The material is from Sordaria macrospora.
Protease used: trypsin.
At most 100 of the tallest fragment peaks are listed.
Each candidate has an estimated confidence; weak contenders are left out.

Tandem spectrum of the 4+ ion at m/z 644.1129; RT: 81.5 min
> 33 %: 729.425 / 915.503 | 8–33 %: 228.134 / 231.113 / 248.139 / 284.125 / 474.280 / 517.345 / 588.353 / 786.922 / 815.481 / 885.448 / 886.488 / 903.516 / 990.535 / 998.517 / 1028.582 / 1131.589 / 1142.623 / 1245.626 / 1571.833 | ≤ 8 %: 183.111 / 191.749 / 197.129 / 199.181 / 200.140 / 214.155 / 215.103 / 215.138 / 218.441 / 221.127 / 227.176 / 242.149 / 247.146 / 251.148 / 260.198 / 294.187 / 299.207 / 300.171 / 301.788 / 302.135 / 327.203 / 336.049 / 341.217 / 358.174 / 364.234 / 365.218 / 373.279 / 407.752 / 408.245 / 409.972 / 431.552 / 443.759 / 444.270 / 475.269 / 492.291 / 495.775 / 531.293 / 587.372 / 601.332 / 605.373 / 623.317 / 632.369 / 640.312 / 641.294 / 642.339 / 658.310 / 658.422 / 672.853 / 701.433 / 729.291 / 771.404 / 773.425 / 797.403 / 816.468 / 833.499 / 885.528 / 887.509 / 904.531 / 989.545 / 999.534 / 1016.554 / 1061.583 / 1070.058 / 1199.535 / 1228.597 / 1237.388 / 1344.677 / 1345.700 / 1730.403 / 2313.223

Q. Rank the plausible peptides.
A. {"QIIHLINAVGAVVNN[Deamidated]DKDIGDLLK": 0.95}

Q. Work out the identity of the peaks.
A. y2 = 260.198; y3 = 373.279; y6 = 658.422; y7 = 773.425; y9 = 1016.554; y10 = 1131.589; y11 = 1245.626; y11(2+) = 623.317; y12 = 1344.677; y12(2+) = 672.853; y15 = 1571.833; b2 = 242.149; b4 = 492.291; b5 = 605.373; y9-17 = 999.534; y11-17 = 1228.597; b4-18 = 474.280; b4-17 = 475.269; b5-18 = 587.372; b5-17 = 588.353; b5-18(2+) = 294.187; b6-17 = 701.433; b7-17 = 815.481; b7-18(2+) = 407.752; b7-17(2+) = 408.245; b8-18 = 885.528; b8-17(2+) = 443.759; a2 = 214.155; internal-AVG = 228.134; internal-VGAV = 327.203; internal-LIN = 341.217; internal-IIH = 364.234

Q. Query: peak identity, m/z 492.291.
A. The ion b4 gives the peak at m/z 492.291; it corresponds to the first 4 residues (QIIH), charge 1+.

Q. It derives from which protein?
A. Alpha-1,4 glucan phosphorylase (SMACR_09126, A0A8S8ZGG3), residues 673 to 696.